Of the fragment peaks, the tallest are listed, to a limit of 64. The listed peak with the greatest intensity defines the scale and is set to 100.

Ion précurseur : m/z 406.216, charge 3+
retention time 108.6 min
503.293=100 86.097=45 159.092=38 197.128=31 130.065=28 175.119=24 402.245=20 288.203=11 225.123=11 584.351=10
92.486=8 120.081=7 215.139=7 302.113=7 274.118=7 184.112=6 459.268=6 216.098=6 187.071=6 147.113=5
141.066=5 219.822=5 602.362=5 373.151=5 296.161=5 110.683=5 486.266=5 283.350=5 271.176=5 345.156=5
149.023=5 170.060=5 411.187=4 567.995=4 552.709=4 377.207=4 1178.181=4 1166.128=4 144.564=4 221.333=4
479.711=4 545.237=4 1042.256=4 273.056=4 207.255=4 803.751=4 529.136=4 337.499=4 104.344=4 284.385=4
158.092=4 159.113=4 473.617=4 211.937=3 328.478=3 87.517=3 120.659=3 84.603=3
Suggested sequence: ELADWVTNLR
P(correct): 99%
Next best: none found
Formula: C54H85N15O17; Monoisotopic mass: 1215.6248 Da; Matched intensity: 60%; Taxon: Dicentrarchus labrax; Order taken from the database: E1-W5
Matched peaks:
  86.097 immonium L/I
  158.092 y1-NH3
  159.092 immonium W
  175.119 y1
  187.071 int(AD)
  215.139 a2
  216.098 int(TN)
  225.123 b2-H2O
  271.176 y2-NH3
  274.118 int(DW-CO)
  288.203 y2
  296.161 b3-H2O
  302.113 int(DW)
  373.151 int(ADW)
  402.245 y3
  411.187 b4-H2O
  486.266 y4-NH3
  503.293 y4
  584.351 y5-H2O
  602.362 y5

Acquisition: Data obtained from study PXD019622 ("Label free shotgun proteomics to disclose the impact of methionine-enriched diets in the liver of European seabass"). Organism: Dicentrarchus labrax. Enzymatic digestion was performed using trypsin. Instrument: Q Exactive.